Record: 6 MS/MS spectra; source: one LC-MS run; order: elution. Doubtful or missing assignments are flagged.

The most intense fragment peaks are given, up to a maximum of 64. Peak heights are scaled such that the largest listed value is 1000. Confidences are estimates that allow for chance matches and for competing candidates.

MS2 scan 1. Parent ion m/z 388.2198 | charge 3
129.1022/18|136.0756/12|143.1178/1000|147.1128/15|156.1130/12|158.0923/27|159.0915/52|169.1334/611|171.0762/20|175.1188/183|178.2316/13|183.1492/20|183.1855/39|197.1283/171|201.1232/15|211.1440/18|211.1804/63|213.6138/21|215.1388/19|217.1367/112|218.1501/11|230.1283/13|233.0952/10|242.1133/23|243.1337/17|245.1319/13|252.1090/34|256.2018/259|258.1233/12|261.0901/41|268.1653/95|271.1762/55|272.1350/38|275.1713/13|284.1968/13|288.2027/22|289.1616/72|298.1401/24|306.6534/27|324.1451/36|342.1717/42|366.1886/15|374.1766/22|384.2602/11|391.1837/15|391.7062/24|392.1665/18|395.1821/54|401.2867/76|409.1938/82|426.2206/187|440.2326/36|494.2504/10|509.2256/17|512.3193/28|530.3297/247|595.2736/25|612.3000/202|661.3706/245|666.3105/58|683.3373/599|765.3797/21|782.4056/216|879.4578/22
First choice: (cam)-ILPVAWHNR 70% or anything else 30%
Precursor neutral mass: 1161.638 Da
What each peak is: 143.1178: a1+ | 169.1334: internal PV-CO | 683.3373: y5+ | 256.2018: a2+ | 782.4056: y6+ | 612.3000: y4+ | 426.2206: y3+ | 175.1188: y1+ | 197.1283: internal PV | 268.1653: internal PVA | 409.1938: y3-NH3+ | 289.1616: y2+ | 666.3105: y5-NH3+ | 395.1821: internal AWH | 159.0915: imm(W) | 342.1717: y5++ | 272.1350: y2-NH3+ | 440.2326: y7++ | 324.1451: internal WH | 252.1090: internal HN | 306.6534: y4++ | 158.0923: y1-NH3+ | 595.2736: y4-NH3+ | 391.7062: y6++ | 298.1401: y4-NH3++ | 879.4578: y7+ | 765.3797: y6-NH3+ | 213.6138: y3++ | 183.1492: internal LP-CO | 211.1440: internal LP | 509.2256: internal AWHN | 230.1283: internal AW-CO | 284.1968: b2+ | 258.1233: internal AW | 494.2504: internal VAWH

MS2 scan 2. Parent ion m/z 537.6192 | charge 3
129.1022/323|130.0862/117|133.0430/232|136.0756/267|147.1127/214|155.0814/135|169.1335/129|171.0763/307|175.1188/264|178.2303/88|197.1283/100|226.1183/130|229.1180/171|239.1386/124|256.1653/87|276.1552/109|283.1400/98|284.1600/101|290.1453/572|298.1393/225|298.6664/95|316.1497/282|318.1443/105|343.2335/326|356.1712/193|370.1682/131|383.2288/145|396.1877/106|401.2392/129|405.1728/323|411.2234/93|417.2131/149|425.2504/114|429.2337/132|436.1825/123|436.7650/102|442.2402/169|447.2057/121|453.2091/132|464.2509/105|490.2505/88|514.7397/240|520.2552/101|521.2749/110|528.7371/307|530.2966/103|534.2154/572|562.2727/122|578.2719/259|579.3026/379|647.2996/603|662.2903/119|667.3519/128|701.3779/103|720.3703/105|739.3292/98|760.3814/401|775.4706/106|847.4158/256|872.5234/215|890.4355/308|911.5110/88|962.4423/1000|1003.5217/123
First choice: (carb)-REIHC(cam)PGYVLPVK 80% or anything else 20%
Precursor neutral mass: 1609.836 Da
What each peak is: 579.3026: b4+ | 343.2335: y3+ | 129.1022: y1-H2O+ | 528.7371: b8++ | 136.0756: imm(Y) | 578.2719: b9++ | 133.0430: imm(C(cam)) | 872.5234: y8+ | 147.1127: y1+ | 442.2402: b3+ | 417.2131: internal PGYV | 370.1682: b5++ | 562.2727: b4-NH3+ | 447.2057: b7++ | 130.0862: y1-NH3+ | 775.4706: y7+ | 318.1443: internal PGY | 530.2966: internal PGYVL | 436.7650: y8++ | 739.3292: b5+

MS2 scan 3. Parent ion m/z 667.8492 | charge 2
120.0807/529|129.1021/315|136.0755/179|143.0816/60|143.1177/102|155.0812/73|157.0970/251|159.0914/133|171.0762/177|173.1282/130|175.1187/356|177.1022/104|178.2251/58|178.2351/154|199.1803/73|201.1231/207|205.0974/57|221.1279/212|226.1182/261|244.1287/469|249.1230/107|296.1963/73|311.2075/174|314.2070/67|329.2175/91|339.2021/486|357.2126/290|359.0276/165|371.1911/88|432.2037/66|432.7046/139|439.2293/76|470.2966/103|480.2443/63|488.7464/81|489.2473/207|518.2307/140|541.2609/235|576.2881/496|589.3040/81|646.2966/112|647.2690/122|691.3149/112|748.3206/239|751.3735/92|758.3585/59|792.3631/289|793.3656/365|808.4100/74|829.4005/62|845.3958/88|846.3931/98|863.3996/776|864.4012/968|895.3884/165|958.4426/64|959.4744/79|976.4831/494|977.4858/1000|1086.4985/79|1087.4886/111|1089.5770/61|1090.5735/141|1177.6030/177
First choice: DKLLKDAVC(cam)DR as its M+2 isotope 35% or anything else 65%
Precursor neutral mass: 1333.684 Da (M+2 peak)
What each peak is: 977.4858: y8+ isotope | 864.4012: y7+ isotope | 863.3996: y7+ | 976.4831: y8+ | 339.2021: b3-H2O+ | 244.1287: b2+ | 175.1187: y1+ | 357.2126: b3+ | 226.1182: b2-H2O+ | 489.2473: y8++ isotope | 1090.5735: y9+ isotope | 432.7046: y7++ isotope | 470.2966: b4+ | 846.3931: y7-H2O+ isotope | 329.2175: a3+ | 845.3958: y7-H2O+ | 488.7464: y8++ | 432.2037: y7++ | 1089.5770: y9+

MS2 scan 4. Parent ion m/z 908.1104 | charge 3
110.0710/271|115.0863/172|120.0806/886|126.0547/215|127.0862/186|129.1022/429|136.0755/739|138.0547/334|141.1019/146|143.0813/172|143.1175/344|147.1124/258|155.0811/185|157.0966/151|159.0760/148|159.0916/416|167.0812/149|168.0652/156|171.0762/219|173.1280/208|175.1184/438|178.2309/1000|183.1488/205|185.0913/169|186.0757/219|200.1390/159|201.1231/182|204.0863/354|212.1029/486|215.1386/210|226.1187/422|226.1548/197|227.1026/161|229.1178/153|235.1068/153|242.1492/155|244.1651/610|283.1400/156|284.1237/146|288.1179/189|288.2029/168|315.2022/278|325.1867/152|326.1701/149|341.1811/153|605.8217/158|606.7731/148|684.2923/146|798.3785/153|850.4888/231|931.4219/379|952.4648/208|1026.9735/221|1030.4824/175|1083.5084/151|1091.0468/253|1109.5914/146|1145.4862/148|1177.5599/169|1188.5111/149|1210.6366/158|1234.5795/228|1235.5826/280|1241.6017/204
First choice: (carb)-TPNWPDRDYPAGVTC(cam)VWHIVAPK 35% or anything else 65%
Precursor neutral mass: 2721.309 Da
What each peak is: 136.0755: imm(Y) | 244.1651: y2+ | 129.1022: y1-H2O+ | 226.1187: internal PAG | 159.0916: imm(W) | 315.2022: y3+ | 110.0710: imm(H) | 147.1124: y1+ | 1091.0468: y19++ | 850.4888: y7+ | 226.1548: y2-H2O+ | 1210.6366: y10+ | 605.8217: y10++ | 325.1867: internal PAGV | 1188.5111: b9+ | 1109.5914: y9+

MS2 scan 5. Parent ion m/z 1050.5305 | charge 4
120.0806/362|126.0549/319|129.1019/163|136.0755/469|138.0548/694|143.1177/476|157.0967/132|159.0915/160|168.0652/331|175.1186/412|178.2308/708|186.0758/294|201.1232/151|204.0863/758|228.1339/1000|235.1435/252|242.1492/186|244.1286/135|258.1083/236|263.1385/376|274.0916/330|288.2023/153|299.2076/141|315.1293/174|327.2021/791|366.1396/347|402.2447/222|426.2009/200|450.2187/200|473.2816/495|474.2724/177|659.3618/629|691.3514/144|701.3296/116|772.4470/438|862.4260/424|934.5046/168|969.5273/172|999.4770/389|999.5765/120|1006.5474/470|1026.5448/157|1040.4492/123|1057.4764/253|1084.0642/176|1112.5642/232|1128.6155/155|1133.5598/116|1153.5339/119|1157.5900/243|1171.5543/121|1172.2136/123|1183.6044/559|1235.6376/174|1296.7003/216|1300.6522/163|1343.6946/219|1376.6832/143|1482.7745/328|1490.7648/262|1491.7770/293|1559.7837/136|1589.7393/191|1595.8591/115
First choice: YVYFQNNQITSIQEGVFDNATGLLWIALHGNQITSDK as its M+1 isotope 98%
Calculated monoisotopic mass: 4197.0807 Da
Bonds covered: 18 of 36
Precursor neutral mass: 4198.093 Da (M+1 peak)
What each peak is: 1183.6044: y11+ | 136.0755: imm(Y) | 862.4260: y8+ | 999.4770: y9+ | 263.1385: b2+ | 120.0806: imm(F) | 1482.7745: y13+ | 1057.4764: b8+ | 235.1435: a2+ | 1157.5900: y21++ | 1112.5642: y10+ | 1296.7003: y12+ | 426.2009: b3+ | 450.2187: y4+ | 1084.0642: y20++ | 1235.6376: y23++ | 315.1293: internal QEG | 969.5273: y18++ | 129.1019: y1-H2O+ | 159.0915: imm(W) | 1026.5448: y19++ | 691.3514: y6+ | 244.1286: y2-H2O+ | 1040.4492: b8-NH3+ | 1153.5339: b9-NH3+ | 701.3296: b5+ | 1595.8591: y14+

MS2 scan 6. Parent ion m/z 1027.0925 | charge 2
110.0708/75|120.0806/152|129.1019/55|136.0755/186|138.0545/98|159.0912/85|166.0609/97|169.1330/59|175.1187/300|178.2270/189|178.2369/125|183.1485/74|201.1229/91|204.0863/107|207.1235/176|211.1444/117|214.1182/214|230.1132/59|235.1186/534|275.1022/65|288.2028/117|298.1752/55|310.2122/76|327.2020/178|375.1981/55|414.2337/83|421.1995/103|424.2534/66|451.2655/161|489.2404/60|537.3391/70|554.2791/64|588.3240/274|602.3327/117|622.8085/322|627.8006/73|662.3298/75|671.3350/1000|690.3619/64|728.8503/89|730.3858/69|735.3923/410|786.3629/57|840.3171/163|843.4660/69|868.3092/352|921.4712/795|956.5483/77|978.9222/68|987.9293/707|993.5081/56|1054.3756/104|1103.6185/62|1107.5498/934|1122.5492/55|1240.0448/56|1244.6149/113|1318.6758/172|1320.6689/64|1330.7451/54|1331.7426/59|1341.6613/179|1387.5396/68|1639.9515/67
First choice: (carb)-GLLSPLVNLFILQLNNNK 40% or anything else 60%
Precursor neutral mass: 2052.170 Da
What each peak is: 214.1182: b2+ | 327.2020: b3+ | 120.0806: imm(F) | 414.2337: b4+ | 956.5483: y8+ | 843.4660: y7+ | 730.3858: y6+ | 1639.9515: y14+ | 1103.6185: y9+ | 489.2404: y4+ | 1331.7426: y11+ isotope | 129.1019: y1-H2O+ | 375.1981: y3+ | 1330.7451: y11+

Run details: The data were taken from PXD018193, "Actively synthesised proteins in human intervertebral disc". The sample was sourced from Homo sapiens. Sample conditions: material: annulus fibrosus; treatment: ex vivo explant culture with heavy arginine and lysine in hypoxia (1% oxygen); time: 7 days; medium: arginine- and lysine-free alpha-MEM with 10% dialysed FBS, Arg6 and Lys4. The peptides result from digestion with trypsin. Setup: Orbitrap Fusion Lumos, HCD.